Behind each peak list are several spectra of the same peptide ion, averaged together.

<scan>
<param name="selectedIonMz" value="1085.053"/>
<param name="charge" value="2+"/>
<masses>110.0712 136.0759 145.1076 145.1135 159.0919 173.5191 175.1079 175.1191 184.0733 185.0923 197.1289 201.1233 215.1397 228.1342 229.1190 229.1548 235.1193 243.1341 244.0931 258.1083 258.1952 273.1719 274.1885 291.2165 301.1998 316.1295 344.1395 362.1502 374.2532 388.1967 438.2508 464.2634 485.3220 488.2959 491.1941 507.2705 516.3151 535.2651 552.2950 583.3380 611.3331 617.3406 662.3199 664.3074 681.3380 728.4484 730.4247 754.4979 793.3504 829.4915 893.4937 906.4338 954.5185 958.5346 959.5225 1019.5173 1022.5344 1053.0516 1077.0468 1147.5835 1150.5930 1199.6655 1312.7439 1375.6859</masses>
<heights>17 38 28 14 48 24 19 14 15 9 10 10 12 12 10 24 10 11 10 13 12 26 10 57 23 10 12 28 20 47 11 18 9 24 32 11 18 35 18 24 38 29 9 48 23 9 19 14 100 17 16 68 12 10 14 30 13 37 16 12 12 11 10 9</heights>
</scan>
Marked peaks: y1+ +K(+144.10) = 291.2165 | y2+ +M(+15.99) = 438.2508 | y3+ +N = 552.2950 | y4+ +E = 681.3380 | y6+ +VI = 893.4937 | y7+ +E = 1022.5344 | y8+ +Q = 1150.5930 | b1+ +(+144.10)-Q = 273.1719 | b2+ +D = 388.1967 | b3+ +F = 535.2651 | b4+ +E = 664.3074 | b5+ +E = 793.3504 | b6+ +L = 906.4338 | b7+ +I = 1019.5173 | b8+ +Q = 1147.5835 | b10+ +EV = 1375.6859 | y1-NH3+ = 274.1885 | y2-CH4SO+ = 374.2532 | y3-CH4SO+ = 488.2959 | y4-CH4SO+ = 617.3406 | y5-CH4SO+ = 730.4247 | y6-CH4SO+ = 829.4915 | y7-CH4SO+ = 958.5346 | y9-CH4SO+ = 1199.6655 | a3+ = 507.2705 | parent-CH4SO++ = 1053.0516 | tag ion = 145.1076
Potential peptides: {"(+144.10)-QDFEELIQEVIENM(+15.99)K(+144.10)": "99%"}
Chemical formula: C89[13C]6H153N21[15N]2O32S | Monoisotopic mass: 2168.0915 Da | Bond coverage: 14 of 14 | Order not fixed by the main ion series: none

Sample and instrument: Derived from Plasmodium falciparum. MS2 fragmentation method: HCD.